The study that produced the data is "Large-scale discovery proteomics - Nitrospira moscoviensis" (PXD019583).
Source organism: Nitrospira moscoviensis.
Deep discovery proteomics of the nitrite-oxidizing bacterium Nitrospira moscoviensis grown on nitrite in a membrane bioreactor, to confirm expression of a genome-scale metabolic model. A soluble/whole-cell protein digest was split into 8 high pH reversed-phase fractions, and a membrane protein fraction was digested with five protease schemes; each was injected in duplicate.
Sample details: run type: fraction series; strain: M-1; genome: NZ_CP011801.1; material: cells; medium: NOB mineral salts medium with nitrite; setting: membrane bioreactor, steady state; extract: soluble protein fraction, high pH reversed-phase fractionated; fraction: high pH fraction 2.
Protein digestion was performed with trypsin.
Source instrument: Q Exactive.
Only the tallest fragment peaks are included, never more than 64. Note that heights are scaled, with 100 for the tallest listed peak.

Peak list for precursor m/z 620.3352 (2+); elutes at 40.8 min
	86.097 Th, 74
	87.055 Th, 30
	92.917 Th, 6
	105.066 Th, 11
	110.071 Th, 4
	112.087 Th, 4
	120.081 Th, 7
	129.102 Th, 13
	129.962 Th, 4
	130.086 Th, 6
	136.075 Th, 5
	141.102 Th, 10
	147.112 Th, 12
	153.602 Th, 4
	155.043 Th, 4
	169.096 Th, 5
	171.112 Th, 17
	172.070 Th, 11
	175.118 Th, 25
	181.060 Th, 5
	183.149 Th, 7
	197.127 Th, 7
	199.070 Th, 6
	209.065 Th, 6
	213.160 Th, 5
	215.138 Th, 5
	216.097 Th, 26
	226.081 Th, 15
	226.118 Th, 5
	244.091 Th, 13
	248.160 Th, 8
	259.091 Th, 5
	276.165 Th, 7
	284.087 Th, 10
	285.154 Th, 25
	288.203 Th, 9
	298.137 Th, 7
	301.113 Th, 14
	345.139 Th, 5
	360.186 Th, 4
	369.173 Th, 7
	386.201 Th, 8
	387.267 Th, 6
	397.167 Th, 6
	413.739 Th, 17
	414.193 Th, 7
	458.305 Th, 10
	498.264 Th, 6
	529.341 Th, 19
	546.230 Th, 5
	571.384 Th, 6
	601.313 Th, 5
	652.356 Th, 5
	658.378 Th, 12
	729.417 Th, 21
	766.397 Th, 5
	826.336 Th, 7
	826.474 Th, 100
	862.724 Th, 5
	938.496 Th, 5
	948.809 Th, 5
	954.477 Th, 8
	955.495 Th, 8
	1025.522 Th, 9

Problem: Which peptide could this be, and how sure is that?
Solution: LGNEPAEAAVLR (99%)

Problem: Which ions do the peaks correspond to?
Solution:
y1	175.118
y2	288.203
y3	387.267
y4	458.305
y5	529.341
y6	658.378
y7	729.417
y8	826.474
y8++	413.739
y9	955.495
b2	171.112
b3	285.154
b4	414.193
y9-NH3	938.496
b4-NH3	397.167
a4	386.201
int PA-CO	141.102
int PA	169.096
int GN	172.070
int VL	213.160
int NE-CO	216.097
int NE-H2O	226.081
int NE	244.091
int EPA	298.137
int GNE	301.113
int PAEA	369.173
imm. L/I	86.097
imm. N	87.055
imm. R-NH3	112.087

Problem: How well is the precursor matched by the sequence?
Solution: The computed m/z is 620.3382; the error is therefore -4.9 ppm.

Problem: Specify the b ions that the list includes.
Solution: b2, b3 and b4.